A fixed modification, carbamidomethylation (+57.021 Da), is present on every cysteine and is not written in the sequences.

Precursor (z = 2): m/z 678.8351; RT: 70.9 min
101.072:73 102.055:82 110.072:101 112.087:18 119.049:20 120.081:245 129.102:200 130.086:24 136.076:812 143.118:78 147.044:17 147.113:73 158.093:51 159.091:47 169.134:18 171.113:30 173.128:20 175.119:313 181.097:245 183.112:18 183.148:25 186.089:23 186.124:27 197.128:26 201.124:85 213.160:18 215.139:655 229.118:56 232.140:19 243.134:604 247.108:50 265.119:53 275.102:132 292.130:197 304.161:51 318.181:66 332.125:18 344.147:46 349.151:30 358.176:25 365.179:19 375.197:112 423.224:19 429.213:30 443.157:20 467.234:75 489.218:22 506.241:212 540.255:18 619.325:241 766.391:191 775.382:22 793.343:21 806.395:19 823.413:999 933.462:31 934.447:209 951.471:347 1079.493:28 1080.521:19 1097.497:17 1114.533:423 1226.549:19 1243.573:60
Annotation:
* 175.119 = y1 +R
* 304.161 = y2 +E
* 375.197 = y3 +A
* 506.241 = y4 +M
* 619.325 = y5 +L
* 766.391 = y6 +F
* 823.413 = y7 +G
* 951.471 = y8 +Q
* 1114.533 = y9 +Y
* 1243.573 = y10 +E
* 243.134 = b2 +LE
* 158.093 = y1-17
* 358.176 = y3-17
* 489.218 = y4-17
* 806.395 = y7-17
* 933.462 = y8-18
* 934.447 = y8-17
* 467.234 = y8-18^2
* 1097.497 = y9-17
* 1226.549 = y10-17
* 215.139 = a2
* 186.089 = internal-QG
* 292.130 = internal-YQ
* 318.181 = internal-GFL
* 332.125 = internal-MAE
* 349.151 = internal-YQG
* 101.072 = imm. Q
* 102.055 = imm. E
* 112.087 = imm. R-17
* 120.081 = imm. F
* 136.076 = imm. Y
Ranked matches:
1) LEYQGFLMAER [high, 99%]
Calculated monoisotopic mass: 1355.6544 Da
Error: +0.9 ppm
Matched intensity: 79%
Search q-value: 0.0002
Protein: Uncharacterized protein (DPMN_096613, A0A9D4LA69)
Residues: 152-162
Organism: Dreissena polymorpha
Neutral mass: 1355.656 Da
Stretches of unproven order: none

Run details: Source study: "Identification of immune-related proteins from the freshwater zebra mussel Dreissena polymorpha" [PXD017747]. The biological source of the sample is Dreissena polymorpha. Proteolytic enzyme: trypsin. Spectra from Q Exactive HF.